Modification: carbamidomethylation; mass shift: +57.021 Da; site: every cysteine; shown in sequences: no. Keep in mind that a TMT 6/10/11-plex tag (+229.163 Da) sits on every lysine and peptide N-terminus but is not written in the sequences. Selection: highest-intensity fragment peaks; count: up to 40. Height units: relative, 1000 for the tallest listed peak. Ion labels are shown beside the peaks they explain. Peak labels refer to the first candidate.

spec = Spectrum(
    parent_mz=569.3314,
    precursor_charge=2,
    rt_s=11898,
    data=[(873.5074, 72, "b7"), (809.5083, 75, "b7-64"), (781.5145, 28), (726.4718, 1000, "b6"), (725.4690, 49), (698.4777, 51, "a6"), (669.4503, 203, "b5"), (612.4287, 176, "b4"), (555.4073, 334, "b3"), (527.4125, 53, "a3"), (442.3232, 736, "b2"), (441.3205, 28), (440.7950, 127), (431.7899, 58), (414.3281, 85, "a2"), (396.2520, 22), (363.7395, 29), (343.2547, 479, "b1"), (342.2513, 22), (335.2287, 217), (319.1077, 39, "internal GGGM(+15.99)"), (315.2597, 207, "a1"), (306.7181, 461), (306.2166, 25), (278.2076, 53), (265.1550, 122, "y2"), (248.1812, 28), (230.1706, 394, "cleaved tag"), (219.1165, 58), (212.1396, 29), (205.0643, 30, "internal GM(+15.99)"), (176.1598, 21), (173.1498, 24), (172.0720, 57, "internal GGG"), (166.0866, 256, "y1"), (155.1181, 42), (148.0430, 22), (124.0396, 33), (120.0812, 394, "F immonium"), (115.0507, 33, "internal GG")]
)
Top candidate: IVIGGGM(+15.99)VF (almost certain)
Mods: oxidation on M7; Chemical formula: C50[13C]4H89N10[15N]O13S; Calculated monoisotopic mass: 1136.6467 Da; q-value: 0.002; Observed mass: 1136.648 Da; Termini: one end was not made by the enzyme

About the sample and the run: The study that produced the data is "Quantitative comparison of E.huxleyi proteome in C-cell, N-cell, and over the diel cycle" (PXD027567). Organism: Emiliania huxleyi. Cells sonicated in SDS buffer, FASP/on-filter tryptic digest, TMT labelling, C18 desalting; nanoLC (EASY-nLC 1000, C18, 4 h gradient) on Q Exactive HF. The protease used was trypsin. Instrument: Q Exactive HF; fragmentation: HCD.